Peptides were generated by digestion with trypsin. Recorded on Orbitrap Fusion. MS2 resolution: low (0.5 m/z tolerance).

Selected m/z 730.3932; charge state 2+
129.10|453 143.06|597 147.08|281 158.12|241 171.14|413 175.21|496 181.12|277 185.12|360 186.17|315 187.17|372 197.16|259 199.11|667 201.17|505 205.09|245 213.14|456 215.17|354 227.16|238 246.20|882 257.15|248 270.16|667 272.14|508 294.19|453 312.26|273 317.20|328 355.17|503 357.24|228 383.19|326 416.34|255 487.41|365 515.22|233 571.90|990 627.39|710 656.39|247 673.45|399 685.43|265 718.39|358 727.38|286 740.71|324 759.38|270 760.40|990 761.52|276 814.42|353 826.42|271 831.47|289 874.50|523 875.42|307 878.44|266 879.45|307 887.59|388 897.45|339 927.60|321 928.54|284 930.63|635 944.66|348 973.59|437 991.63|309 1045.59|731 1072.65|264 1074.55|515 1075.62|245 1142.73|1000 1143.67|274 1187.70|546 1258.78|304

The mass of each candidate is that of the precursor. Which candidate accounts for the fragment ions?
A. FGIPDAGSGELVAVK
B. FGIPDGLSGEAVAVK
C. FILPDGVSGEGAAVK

B, peptide FGIPDGLSGEAVAVK.

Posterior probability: 99%
Assigned peaks:
  147.08 y1
  246.20 y2
  317.20 y3
  416.34 y4
  487.41 y5
  673.45 y7
  760.40 y8
  930.63 y10
  1045.59 y11
  1142.73 y12
  571.90 y12^2+
  205.09 b2
  973.59 b10
  1143.67 b12
  656.39 y7-NH3
  187.17 b2-H2O
  826.42 b9-H2O
  761.52 y8 iso1